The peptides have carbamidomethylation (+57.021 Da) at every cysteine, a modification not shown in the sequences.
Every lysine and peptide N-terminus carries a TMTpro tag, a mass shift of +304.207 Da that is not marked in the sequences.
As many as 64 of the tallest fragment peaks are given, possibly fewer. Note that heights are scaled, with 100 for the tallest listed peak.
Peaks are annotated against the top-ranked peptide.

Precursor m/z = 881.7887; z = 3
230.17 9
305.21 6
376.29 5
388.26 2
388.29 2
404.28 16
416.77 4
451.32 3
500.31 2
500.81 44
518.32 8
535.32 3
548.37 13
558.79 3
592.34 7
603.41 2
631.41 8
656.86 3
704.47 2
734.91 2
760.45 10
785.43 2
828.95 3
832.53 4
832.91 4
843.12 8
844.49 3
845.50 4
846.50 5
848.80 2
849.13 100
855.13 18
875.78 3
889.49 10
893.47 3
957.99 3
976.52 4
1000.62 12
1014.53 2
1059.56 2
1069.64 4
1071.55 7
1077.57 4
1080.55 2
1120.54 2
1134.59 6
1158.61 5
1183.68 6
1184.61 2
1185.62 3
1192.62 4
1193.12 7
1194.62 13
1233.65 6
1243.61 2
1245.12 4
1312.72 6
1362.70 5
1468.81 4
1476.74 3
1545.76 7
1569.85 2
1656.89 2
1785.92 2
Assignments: 451.32 is y1 +K, 548.37 is y2 +P, 704.47 is y3 +R, 388.26 is y4(2+) +A, 832.53 is y5 +G, 416.77 is y5(2+), 1000.62 is y7 +PA, 500.81 is y7(2+), 1120.54 is y18(2+), 404.28 is b1 +V, 518.32 is b2 +N, 631.41 is b3 +L, 760.45 is b4 +E, 889.49 is b5 +E, 976.52 is b6 +S, 1077.57 is b7 +T, 1134.59 is b8 +G, 1233.65 is b9 +V, 1362.70 is b10 +E, 1476.74 is b11 +N, 1069.64 is y8-H3PO4, 535.32 is y8-H3PO4(2+), 1183.68 is y9-H3PO4, 592.34 is y9-H3PO4(2+), 1312.72 is y10-H3PO4, 656.86 is y10-H3PO4(2+), 1468.81 is y12-H3PO4, 734.91 is y12-H3PO4(2+), 1569.85 is y13-H3PO4, 785.43 is y13-H3PO4(2+), 1656.89 is y14-H3PO4, 828.95 is y14-H3PO4(2+), 1785.92 is y15-H3PO4, 893.47 is y15-H3PO4(2+), 957.99 is y16-H3PO4(2+), 1014.53 is y17-H3PO4(2+), 1071.55 is y18-H3PO4(2+), 500.31 is b2-H2O, 1059.56 is b7-H2O, 1545.76 is b12-H3PO4, 376.29 is a1, 603.41 is a3, 849.13 is parent-H3PO4(3+), 875.78 is parent-H2O(3+), 305.21 is whole tag
Match: VNLEESTGVENS[Phospho]PAGARPK, probability 99%
PTMs: phosphorylation on S12
Molecular formula: C97[13C]14H186N27[15N]4O40P
Calculated mass: 2642.3562 Da
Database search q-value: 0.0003
Observed mass: 2642.344 Da
Order not shown by the fragments: P13-A14

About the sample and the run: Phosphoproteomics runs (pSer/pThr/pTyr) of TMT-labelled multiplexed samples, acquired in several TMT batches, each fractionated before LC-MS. Sample details: fraction: 6. Peptides were produced with trypsin as the protease. How were the ions fragmented? By HCD.